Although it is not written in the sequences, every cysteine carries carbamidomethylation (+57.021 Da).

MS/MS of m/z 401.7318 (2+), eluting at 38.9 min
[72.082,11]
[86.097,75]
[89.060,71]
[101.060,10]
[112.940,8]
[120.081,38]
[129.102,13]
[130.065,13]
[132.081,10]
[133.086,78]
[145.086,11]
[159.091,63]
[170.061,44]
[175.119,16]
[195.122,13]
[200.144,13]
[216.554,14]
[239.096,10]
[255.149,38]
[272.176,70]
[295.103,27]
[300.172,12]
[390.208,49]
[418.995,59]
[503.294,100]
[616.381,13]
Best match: WLIGASR (confidence 50%); or WLLGASR (confidence 50%)
Measured neutral mass: 801.449 Da
What each peak is (best match):
  175.119 y1 +R
  390.208 y4 +GAS
  503.294 y5 +I
  616.381 y6 +L
  300.172 b2 +WL
  272.176 a2
  86.097 immonium L/I
  159.091 immonium W

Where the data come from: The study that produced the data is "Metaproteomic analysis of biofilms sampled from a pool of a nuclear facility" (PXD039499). Sample conditions: organism: biofilm bacterial community (Sphingomonas, Caulobacter, Acidovorax); material: biofilm scraped from pool wall; setting: storage pool for radioactive materials in a nuclear facility. The digestion used trypsin. Data acquired on Q Exactive HF.